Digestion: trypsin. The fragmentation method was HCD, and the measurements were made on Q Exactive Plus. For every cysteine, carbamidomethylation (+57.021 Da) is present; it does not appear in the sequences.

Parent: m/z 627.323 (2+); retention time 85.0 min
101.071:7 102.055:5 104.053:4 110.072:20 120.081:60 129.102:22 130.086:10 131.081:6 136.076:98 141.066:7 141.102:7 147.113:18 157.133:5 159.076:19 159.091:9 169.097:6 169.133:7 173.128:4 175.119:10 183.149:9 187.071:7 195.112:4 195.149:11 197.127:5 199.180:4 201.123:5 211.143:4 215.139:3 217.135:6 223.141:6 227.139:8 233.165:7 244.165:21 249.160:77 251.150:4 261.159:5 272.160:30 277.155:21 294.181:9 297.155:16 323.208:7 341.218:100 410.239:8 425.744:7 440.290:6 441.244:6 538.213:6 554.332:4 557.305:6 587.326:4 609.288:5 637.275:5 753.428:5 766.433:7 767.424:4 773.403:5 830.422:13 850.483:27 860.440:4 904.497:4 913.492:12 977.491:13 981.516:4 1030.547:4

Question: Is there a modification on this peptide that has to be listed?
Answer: Yes, specifically oxidation on M6.

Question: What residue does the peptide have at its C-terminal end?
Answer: K, that is, lysine.

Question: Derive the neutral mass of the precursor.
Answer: A neutral mass of 1252.631 Da follows from (m/z − 1.00728) × 2.

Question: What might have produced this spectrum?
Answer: YLFGWM[Oxidation]VPPK
Conf.: 99%

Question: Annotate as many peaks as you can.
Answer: {"104.053": "Imm-M", "120.081": "Imm-F", "129.102": "y1-H2O", "130.086": "y1-NH3", "136.076": "Imm-Y", "147.113": "y1", "159.091": "Imm-W", "169.133": "internal VP-CO", "195.112": "internal PP", "197.127": "internal VP", "227.139": "y2-NH3", "233.165": "internal LF-CO", "244.165": "y2", "249.160": "a2", "261.159": "internal LF", "277.155": "b2", "323.208": "y3-H2O", "341.218": "y3", "440.290": "y4", "538.213": "internal FGWM[Oxidation]", "587.326": "y5", "773.403": "y6", "830.422": "y7", "913.492": "y8-CH4SO", "977.491": "y8"}
Looks chimeric with: SALMPAQLFFK (2+), giving b2 159.076, b3 272.160, y2 294.181, y4 554.332, y6 753.428, y7 850.483, y8 981.516